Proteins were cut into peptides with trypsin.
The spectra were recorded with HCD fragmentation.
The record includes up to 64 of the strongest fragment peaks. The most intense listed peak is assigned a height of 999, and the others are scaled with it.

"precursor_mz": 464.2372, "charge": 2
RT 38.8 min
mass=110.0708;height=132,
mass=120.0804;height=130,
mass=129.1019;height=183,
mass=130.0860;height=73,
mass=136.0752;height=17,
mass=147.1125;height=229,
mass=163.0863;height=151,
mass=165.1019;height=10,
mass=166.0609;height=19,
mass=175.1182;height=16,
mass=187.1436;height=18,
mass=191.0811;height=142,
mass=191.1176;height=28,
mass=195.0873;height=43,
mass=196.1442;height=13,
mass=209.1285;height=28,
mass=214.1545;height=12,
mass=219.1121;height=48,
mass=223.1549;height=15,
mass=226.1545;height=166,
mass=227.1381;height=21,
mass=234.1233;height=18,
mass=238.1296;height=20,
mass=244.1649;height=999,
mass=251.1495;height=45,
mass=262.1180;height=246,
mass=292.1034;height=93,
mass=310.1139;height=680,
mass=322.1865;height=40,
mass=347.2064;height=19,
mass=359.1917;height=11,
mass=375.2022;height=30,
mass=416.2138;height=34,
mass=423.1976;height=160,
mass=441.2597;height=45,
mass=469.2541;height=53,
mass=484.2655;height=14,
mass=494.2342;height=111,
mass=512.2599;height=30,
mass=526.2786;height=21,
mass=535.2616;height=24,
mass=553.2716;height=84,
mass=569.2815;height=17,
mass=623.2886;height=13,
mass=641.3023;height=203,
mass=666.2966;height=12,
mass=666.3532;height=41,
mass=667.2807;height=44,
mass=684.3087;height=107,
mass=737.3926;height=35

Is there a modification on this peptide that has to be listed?
Yes, it is modified: carbamylation on the N-terminus.

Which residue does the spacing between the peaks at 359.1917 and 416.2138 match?
Delta = 57.0221; match: glycine (G) (residue mass 57.0215).

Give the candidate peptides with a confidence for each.
[Carbamyl]-FAIHGDPK
Conf.: 0.99

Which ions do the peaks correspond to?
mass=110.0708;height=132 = H immonium,
mass=120.0804;height=130 = F immonium,
mass=129.1019;height=183 = y1-H2O,
mass=130.0860;height=73 = y1-NH3,
mass=136.0752;height=17 = n/a,
mass=147.1125;height=229 = y1,
mass=163.0863;height=151 = a1,
mass=165.1019;height=10 = n/a,
mass=166.0609;height=19 = n/a,
mass=175.1182;height=16 = n/a,
mass=187.1436;height=18 = n/a,
mass=191.0811;height=142 = b1,
mass=191.1176;height=28 = n/a,
mass=195.0873;height=43 = int HG,
mass=196.1442;height=13 = n/a,
mass=209.1285;height=28 = n/a,
mass=214.1545;height=12 = n/a,
mass=219.1121;height=48 = n/a,
mass=223.1549;height=15 = int IH-CO,
mass=226.1545;height=166 = y2-H2O,
mass=227.1381;height=21 = y2-NH3,
mass=234.1233;height=18 = a2,
mass=238.1296;height=20 = n/a,
mass=244.1649;height=999 = y2,
mass=251.1495;height=45 = int IH,
mass=262.1180;height=246 = b2,
mass=292.1034;height=93 = n/a,
mass=310.1139;height=680 = int HGD,
mass=322.1865;height=40 = int AIH,
mass=347.2064;height=19 = a3,
mass=359.1917;height=11 = y3,
mass=375.2022;height=30 = b3,
mass=416.2138;height=34 = y4,
mass=423.1976;height=160 = int IHGD,
mass=441.2597;height=45 = n/a,
mass=469.2541;height=53 = n/a,
mass=484.2655;height=14 = a4,
mass=494.2342;height=111 = n/a,
mass=512.2599;height=30 = b4,
mass=526.2786;height=21 = n/a,
mass=535.2616;height=24 = y5-H2O,
mass=553.2716;height=84 = y5,
mass=569.2815;height=17 = b5,
mass=623.2886;height=13 = n/a,
mass=641.3023;height=203 = n/a,
mass=666.2966;height=12 = b6-H2O,
mass=666.3532;height=41 = y6,
mass=667.2807;height=44 = n/a,
mass=684.3087;height=107 = b6,
mass=737.3926;height=35 = y7

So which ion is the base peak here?
The annotation at m/z 244.1649 is y2, which stands for the last 2 residues (PK), charge 1+.